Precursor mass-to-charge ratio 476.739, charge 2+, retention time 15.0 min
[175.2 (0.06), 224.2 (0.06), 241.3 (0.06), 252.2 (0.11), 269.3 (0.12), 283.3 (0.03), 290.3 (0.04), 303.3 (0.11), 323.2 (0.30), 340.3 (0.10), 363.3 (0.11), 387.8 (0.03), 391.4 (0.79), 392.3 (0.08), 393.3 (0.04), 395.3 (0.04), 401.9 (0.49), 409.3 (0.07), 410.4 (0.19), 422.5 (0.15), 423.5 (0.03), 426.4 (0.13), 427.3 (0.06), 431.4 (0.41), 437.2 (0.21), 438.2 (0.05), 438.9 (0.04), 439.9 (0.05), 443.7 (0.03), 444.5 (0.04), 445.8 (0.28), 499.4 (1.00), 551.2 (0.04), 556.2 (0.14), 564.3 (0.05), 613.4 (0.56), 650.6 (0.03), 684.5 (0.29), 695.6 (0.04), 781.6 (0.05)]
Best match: [Carbamidomethyl]-NPANPVQR
Probability: 0.75
Runners-up: anything else, 0.25
Precursor neutral mass: 951.463 Da
Assigned peaks: 175.2 = y1; 241.3 = a2; 252.2 = b2-NH3; 269.3 = b2; 303.3 = y2; 323.2 = b3-NH3; 340.3 = b3; 391.4 = y7 2+; 426.4 = a4; 437.2 = b4-NH3; 438.2 = b4-NH3 isotope; 499.4 = y4; 551.2 = b5; 613.4 = y5; 684.5 = y6; 781.6 = y7

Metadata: Source organism: Homo sapiens. Conditions of this sample: material: cerebrospinal fluid; clinical group: pneumococcal meningitis; time: hospital admission, before antibiotics. Peptides were generated by digestion with trypsin. Mass spectrometer LTQ Orbitrap, fragmentation CID. Fragment tolerance: 0.5 m/z.